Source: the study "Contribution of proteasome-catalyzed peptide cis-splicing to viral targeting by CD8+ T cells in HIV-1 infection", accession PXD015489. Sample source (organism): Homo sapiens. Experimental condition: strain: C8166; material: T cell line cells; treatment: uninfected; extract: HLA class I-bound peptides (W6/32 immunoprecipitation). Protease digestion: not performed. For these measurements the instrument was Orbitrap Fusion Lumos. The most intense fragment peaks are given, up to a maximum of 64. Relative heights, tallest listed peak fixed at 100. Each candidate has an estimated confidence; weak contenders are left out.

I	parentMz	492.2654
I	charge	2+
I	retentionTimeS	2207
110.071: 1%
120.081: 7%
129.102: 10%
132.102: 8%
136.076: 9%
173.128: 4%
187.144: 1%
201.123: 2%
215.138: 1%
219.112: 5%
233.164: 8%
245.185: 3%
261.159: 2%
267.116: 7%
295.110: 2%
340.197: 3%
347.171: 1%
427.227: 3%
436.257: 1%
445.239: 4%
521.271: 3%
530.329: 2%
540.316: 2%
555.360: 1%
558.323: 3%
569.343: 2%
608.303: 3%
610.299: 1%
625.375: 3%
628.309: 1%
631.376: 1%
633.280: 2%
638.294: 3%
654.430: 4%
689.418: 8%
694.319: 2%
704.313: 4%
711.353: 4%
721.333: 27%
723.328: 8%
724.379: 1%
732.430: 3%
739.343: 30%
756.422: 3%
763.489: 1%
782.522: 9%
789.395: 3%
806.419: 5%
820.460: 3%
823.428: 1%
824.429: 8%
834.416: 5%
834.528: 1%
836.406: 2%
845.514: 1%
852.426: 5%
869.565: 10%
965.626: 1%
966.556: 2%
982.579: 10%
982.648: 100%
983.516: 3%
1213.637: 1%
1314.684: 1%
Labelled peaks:
y1	132.102
y2	245.185
y6	689.418
y7	820.460
b2	295.110
b5	638.294
b6	739.343
b7	852.426
b6-H2O	721.333
b7-H2O	834.416
a2	267.116
a5	610.299
a6	711.353
a7	824.429
prec	983.516
internal MKS	347.171
internal KSQT	445.239
Imm-Y	136.076
Likeliest peptide: YMKSQTIL
P(correct): 99%
PTMs: none; Elemental formula: C44H74N10O13S; Theoretical neutral mass: 982.5158 Da; Precursor error: +0.5 ppm; Intensity explained: 35%; Cleavages seen: 5 of 7; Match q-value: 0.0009; Protein match: Histone acetyltransferase KAT7 (KAT7, O95251)